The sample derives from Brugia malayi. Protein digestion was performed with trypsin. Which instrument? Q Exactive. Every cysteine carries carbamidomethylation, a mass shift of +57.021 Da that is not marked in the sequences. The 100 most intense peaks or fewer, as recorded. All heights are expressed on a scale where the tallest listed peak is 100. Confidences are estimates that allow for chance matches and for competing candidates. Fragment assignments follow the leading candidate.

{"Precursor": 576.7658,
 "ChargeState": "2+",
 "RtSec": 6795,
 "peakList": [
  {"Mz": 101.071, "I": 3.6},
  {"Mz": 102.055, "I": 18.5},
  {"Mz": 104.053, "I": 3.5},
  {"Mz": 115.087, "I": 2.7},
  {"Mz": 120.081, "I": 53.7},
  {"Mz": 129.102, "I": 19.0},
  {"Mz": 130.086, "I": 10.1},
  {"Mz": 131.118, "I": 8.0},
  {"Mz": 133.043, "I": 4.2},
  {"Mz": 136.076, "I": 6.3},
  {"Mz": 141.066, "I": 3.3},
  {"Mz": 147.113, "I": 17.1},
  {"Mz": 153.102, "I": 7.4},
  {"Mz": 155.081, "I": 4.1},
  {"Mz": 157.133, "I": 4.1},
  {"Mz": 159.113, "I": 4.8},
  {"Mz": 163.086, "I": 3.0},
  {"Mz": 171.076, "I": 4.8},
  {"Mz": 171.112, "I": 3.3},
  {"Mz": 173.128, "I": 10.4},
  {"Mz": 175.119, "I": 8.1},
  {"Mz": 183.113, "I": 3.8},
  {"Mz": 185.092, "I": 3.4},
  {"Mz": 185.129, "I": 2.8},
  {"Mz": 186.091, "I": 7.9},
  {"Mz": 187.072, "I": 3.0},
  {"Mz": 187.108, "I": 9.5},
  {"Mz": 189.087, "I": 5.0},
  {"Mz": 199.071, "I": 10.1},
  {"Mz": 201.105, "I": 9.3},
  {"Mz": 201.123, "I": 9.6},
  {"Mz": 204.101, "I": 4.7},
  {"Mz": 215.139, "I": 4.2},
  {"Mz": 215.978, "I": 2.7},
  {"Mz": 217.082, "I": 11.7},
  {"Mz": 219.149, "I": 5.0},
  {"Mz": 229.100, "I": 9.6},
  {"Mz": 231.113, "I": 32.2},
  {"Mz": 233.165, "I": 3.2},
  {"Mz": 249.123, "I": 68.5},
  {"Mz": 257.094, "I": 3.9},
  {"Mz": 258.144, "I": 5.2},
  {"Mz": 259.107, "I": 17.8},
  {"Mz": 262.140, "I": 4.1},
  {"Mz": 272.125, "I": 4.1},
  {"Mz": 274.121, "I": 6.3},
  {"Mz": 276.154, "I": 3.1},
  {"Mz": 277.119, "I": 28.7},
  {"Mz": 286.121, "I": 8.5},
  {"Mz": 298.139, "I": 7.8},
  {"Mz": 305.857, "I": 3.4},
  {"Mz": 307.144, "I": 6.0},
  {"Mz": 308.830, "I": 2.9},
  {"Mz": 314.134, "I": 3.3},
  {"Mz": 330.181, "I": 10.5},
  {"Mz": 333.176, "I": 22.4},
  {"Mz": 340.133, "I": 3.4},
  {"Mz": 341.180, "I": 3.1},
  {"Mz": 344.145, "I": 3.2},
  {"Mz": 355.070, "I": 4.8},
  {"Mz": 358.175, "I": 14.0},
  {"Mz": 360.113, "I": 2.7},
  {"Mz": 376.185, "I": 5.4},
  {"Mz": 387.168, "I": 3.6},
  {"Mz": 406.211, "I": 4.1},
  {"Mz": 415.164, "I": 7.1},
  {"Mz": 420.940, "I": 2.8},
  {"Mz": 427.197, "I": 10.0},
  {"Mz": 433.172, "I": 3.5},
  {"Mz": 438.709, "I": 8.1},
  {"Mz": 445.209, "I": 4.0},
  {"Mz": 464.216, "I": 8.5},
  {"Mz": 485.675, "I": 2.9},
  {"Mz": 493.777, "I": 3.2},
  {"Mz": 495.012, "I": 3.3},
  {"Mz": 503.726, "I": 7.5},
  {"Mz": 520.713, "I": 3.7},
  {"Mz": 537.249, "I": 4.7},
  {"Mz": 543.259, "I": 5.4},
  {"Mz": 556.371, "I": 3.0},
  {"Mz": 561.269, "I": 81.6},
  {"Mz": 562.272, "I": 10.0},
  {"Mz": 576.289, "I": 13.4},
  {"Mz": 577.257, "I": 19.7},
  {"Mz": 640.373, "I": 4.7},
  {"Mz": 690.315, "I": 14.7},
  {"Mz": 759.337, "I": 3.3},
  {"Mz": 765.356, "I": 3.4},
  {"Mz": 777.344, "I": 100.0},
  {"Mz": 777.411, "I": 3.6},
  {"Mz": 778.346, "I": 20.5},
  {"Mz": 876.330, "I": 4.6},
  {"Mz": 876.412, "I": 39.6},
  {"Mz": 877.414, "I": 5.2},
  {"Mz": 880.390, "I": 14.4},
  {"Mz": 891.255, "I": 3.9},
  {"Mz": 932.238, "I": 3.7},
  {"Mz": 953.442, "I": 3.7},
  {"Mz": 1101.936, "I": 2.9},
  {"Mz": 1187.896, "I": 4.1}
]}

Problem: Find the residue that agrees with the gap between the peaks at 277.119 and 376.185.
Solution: The peaks are 99.066 apart, matching valine (V) with residue mass 99.068.

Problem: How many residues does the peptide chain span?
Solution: 10 residues in total.

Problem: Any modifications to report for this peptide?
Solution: No, nothing to report.

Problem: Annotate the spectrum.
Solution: y7 at 777.344; y5 at 561.269; a2 at 249.123; imm(F) at 120.081; y8 at 876.412; b2 at 277.119; y3 at 333.176; y7 13C at 778.346; y1-H2O at 129.102; a1 at 102.055; b2-H2O at 259.107; y1 at 147.113; y6 at 690.315; b3-H2O at 358.175; int(SE) at 217.082; int(SE-H2O) at 199.071; y1-NH3 at 130.086; y5 13C at 562.272; int(PM) at 229.100; int(VS) at 187.108; int(PM-CO) at 201.105; y4 at 464.216; int(PMG) at 286.121; y8²⁺ at 438.709; y9-NH3²⁺ at 503.726; int(EPMG) at 415.164; b3 at 376.185; y5-H2O at 543.259; y2-H2O at 258.144; y8 13C at 877.414; int(SE-CO) at 189.087; int(VS-CO) at 159.113; b4-H2O at 445.209; imm(M) at 104.053; int(SEP) at 314.134; y7-H2O at 759.337; y2 at 276.154; int(GE) at 187.072

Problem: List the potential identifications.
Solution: EFVSEPMGEK
P(correct): 0.99

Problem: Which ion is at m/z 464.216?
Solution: The m/z 464.216 peak is y4, meaning the last 4 residues (MGEK), charge 1+.

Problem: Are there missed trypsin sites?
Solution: Zero missed sites.

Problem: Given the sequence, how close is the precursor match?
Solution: Compared with the calculated m/z (576.7657), the error amounts to +0.1 ppm.

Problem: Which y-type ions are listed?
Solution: y1, y2, y3, y4, y5, y6, y7 and y8.